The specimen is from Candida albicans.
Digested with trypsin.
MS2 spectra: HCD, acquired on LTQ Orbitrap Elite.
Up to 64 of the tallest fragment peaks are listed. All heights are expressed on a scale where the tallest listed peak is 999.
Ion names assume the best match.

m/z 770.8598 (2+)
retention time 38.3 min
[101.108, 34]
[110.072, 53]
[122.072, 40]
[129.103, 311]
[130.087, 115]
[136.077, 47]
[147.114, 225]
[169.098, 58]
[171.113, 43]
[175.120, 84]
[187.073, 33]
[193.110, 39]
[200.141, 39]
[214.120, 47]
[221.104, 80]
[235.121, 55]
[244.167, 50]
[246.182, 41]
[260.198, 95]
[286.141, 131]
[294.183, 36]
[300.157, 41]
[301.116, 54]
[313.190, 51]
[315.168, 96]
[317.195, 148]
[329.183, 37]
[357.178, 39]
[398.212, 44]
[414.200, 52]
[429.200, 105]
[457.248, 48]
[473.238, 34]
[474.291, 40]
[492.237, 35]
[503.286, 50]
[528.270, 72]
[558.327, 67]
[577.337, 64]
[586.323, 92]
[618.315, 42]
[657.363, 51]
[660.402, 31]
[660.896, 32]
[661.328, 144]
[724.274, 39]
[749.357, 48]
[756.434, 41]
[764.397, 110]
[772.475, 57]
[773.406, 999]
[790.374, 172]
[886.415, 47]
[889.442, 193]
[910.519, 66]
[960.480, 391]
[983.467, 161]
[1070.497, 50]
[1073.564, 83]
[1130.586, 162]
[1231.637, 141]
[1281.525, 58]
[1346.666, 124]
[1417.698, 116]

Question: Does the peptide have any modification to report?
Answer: No modifications to list.

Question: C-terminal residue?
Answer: Lysine, K.

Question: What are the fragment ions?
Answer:
101.11 → immonium K
110.07 → immonium H
129.10 → y1-H2O
130.09 → y1-NH3
147.11 → y1
171.11 → b2
260.20 → y2
286.14 → b3
329.18 → a4
357.18 → b4
492.24 → y8 2+
503.29 → y4
618.32 → y5
749.36 → y6
886.42 → y7
983.47 → y8
1070.50 → y9
1281.53 → b12

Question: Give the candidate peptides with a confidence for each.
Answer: LGDANSPHMDNEIK 0.99

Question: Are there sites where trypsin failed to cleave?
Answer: None present.

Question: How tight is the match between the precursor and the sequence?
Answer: Calc. m/z 770.8567, error +4.1 ppm.

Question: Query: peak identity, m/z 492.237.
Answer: The signal at m/z 492.237 is annotated y8 2+: the last 8 residues (PHMDNEIK), charge 2+.